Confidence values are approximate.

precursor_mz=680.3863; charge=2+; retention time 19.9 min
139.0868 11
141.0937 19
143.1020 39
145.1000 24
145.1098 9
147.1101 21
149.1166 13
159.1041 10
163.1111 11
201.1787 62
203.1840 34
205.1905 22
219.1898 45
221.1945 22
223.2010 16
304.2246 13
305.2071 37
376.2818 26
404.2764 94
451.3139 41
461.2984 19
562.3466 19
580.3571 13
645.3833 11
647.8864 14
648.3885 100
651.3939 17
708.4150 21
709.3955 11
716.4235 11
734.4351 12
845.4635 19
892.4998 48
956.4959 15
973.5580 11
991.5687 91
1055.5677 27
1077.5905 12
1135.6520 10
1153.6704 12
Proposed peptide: (+304.21)-VGTM(+15.99)AEK(+304.21) [99%]
Modified residues: an iTRAQ 8-plex tag on the N-terminus, oxidation on M4 and an iTRAQ 8-plex tag on K7; Mass error: -8.0 ppm; Bonds covered: 6 of 6; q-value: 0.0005; Neutral mass: 1358.758 Da; Order not fixed by the main ion series: none
Fragment ions: {"prec-CH4SO 2+": 648.3885, "b1": 404.2764, "y6-CH4SO": 892.4998, "y1": 451.3139, "a1": 376.2818, "b2": 461.2984, "b3": 562.3466, "b6-CH4SO": 845.4635, "y3": 651.3939, "y6": 956.4959, "y2": 580.3571, "y4-CH4SO": 734.4351, "b5-CH4SO": 716.4235, "b4-CH4SO": 645.3833}

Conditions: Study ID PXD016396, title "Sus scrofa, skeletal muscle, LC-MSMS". Species: Sus scrofa domesticus. Recorded for this sample: run type: fraction series; strain: Duroc x Landrace x Large White crossbred; material: longissimus dorsi skeletal muscle; multiplexed diets: control (1.31% lysine), lysine deficiency (0.83% lysine), lysine rescue, pooled reference; fraction: 10. The enzyme used for digestion was trypsin. The instrument in this experiment was Orbitrap Fusion; ions were fragmented by HCD.